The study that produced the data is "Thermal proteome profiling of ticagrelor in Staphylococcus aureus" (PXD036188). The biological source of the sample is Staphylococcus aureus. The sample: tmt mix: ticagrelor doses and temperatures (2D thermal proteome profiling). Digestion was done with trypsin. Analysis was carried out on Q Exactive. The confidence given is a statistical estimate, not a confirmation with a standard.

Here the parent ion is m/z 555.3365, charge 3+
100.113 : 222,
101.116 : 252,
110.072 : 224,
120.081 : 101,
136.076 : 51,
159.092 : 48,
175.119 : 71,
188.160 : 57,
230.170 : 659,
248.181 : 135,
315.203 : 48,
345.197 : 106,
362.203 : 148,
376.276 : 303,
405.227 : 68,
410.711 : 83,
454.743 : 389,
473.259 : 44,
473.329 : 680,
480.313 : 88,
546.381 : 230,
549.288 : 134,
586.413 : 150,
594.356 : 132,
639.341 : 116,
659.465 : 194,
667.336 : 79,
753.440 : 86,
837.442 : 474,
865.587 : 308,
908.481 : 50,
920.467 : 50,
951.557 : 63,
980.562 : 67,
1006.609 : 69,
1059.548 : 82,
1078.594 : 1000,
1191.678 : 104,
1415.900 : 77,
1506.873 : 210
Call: [+229.1629]-DK[+229.1629]FNDIPK[+229.1629] (confident, 98%)
PTMs: a TMT 6/10/11-plex tag on the N-terminus, a TMT 6/10/11-plex tag on K2 and a TMT 6/10/11-plex tag on K8; Molecular formula: C68[13C]12H129N14[15N]3O20; Mass error: -2.2 ppm; Bond coverage: 4 of 7; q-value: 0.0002; Observed mass: 1662.988 Da
What each peak is: [(120.081, "F immonium"), (230.170, "whole tag"), (345.197, "b1"), (376.276, "y1"), (473.329, "y2"), (586.413, "y3"), (1078.594, "b5"), (1191.678, "b6")]